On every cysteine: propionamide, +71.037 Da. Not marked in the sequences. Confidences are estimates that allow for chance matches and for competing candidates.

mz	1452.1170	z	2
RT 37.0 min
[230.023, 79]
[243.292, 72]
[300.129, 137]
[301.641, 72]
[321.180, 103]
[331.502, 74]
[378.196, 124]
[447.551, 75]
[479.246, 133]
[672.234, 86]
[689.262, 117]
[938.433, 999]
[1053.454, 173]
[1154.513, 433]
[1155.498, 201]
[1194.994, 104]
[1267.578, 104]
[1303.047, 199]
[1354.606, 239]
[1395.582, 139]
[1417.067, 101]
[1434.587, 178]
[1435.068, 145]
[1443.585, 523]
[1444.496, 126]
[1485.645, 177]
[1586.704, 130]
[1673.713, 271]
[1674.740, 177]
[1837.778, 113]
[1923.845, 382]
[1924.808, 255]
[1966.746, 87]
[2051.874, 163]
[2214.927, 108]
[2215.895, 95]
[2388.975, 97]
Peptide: NGQTNCYQSYSTMSITDCRETGSSK 0.99
Modifications: only the fixed ones | Molecular formula: C115H183N35O47S3 | Precursor mass error: +0.9 ppm | Matched intensity: 68% | Backbone bonds with an ion: 16 of 24 | Protein match: Ribonuclease pancreatic (RNASE1, P61823) | Precursor neutral mass: 2902.219 Da
Peak assignments: [(300.129, "b_3"), (321.180, "y_3"), (378.196, "y_4"), (479.246, "y_5"), (672.234, "b_6-NH3"), (689.262, "b_6"), (938.433, "y_8"), (1053.454, "y_9"), (1154.513, "y_10"), (1194.994, "y_20++"), (1267.578, "y_11"), (1354.606, "y_12"), (1443.585, "prec-NH3++"), (1485.645, "y_13"), (1586.704, "y_14"), (1673.713, "y_15"), (1923.845, "y_17"), (2051.874, "y_18"), (2214.927, "y_19"), (2388.975, "y_20")]

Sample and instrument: The sample under study is from Mus musculus. The sample: strain: NIH-3T3; material: fibroblast cells; treatment: retroviral transduction of ARHGAP36-LAP; time: 24 hours after transduction; medium: DMEM with 10% calf serum; extract: LAP tandem affinity purification (anti-GFP and S-protein beads), on-bead digest. Digestion: trypsin.